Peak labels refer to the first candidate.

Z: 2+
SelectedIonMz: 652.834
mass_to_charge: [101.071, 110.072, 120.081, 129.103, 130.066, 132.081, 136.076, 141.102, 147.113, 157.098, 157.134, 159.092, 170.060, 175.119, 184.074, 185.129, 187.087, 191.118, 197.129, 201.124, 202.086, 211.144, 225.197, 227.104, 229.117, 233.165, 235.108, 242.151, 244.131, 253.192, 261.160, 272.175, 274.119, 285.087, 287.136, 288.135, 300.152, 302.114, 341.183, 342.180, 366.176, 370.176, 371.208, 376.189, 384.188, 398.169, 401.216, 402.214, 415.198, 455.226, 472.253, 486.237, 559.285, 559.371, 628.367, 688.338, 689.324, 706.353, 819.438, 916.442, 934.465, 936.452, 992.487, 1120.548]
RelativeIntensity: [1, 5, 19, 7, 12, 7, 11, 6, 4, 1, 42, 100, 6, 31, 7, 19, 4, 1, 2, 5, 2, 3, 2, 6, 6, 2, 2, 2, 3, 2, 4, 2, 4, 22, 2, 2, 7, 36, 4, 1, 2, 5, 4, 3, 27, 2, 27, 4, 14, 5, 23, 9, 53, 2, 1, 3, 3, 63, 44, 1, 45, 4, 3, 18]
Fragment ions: immonium F (120.081), a2 (157.134), immonium W (159.092), y1 (175.119), b2 (185.129), internal-DL-CO (201.124), internal-PE (227.104), internal-DL (229.117), internal-LF-CO (233.165), internal-FS (235.108), internal-LF (261.160), internal-WD-CO (274.119), y2-NH3 (287.136), internal-WD (302.114), b3 (371.208), internal-DLF (376.189), y3-NH3 (384.188), y3 (401.216), internal-LWD (415.198), y4-NH3 (455.226), y4 (472.253), b4 (486.237), y5 (559.285), y6-H2O (688.338), y6-NH3 (689.324), y6 (706.353), y7 (819.438), y8 (934.465), y9 (1120.548)
Best match: ALWDLFSAPER
Certainty: 99%
Modified residues: none
Molecular formula: C61H89N15O17
Cleavages seen: 8 of 10
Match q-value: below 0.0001
Protein: Arsenite resistance protein Ars2 (NCU02800, Q7SEL2)
Location: 420-430
Taxon: Neurospora crassa
Precursor neutral mass: 1303.653 Da
Residues the ladder does not order: A1-L2, P9-E10

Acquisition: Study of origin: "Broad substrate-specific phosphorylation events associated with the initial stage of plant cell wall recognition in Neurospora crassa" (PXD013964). Sample source (organism): Neurospora crassa. Conditions of this sample: strain: FGSC 2489; genotype: wild type; medium: Vogel's salts, pre-grown on 2% sucrose; treatment: cellobiose; dose: 0.5%; time: 2 minute. The protease here was trypsin. The mass spectrometer was Q Exactive.